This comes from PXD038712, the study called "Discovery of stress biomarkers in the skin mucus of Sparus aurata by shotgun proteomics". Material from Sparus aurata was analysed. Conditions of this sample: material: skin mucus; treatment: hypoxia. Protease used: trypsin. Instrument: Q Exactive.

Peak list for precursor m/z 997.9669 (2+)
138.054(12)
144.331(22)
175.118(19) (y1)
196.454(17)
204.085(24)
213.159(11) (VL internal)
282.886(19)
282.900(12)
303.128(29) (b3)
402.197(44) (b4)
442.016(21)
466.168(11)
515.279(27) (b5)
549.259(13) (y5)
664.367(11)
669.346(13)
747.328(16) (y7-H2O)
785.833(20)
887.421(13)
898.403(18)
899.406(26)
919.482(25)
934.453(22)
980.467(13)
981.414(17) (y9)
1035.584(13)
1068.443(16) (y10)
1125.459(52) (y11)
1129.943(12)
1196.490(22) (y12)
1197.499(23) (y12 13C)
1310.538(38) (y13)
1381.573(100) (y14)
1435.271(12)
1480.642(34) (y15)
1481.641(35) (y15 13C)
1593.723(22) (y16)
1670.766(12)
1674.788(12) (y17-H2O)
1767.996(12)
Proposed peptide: SSQVLVANAGSSESESSEAR (99%)
Monoisotopic mass: 1993.9189 Da | Cleavages seen: 11 of 19 | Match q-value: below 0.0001 | Protein match: Replication timing regulatory factor 1 (rif1, A0A671Z0I9) | Position in protein: 1857-1876 | Measured neutral mass: 1993.919 Da